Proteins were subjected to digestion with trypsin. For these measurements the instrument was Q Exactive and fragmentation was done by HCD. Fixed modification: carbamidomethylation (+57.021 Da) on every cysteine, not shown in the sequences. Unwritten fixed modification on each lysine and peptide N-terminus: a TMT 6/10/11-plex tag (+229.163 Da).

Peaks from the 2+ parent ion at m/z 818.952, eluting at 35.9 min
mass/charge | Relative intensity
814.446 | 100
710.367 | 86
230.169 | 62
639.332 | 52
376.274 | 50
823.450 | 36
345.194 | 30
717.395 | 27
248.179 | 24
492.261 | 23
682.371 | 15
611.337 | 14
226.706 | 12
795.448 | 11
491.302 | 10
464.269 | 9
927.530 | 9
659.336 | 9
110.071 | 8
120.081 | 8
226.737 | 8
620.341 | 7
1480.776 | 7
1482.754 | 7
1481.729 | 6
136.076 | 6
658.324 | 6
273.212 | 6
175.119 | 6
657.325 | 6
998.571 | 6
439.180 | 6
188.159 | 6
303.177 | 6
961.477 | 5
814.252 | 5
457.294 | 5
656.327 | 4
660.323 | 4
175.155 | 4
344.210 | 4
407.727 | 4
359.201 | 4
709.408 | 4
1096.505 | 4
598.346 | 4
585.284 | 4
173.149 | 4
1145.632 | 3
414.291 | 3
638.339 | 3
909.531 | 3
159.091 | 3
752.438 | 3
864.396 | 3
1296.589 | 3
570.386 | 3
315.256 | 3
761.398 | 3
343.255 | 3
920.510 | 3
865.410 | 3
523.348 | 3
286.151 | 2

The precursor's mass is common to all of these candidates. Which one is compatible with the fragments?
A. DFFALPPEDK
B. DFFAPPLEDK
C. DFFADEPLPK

DFFALPPEDK, labeled A. Matched b and y fragment ions: 16 for A, 11 for B and 9 for C.

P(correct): 99%
Ion assignments: y1 (376.274), y2 (491.302), y3 (620.341), y4 (717.395), y5 (814.446), y5 2+ (407.727), y6 (927.530), y6 2+ (464.269), y7 (998.571), y8 (1145.632), b1 (345.194), b2 (492.261), b3 (639.332), b4 (710.367), b5 (823.450), b6 (920.510), y9-NH3 2+ (638.339), a3 (611.337), a4 (682.371), a5 (795.448), int PPED (439.180), imm F (120.081), cleaved tag (230.169)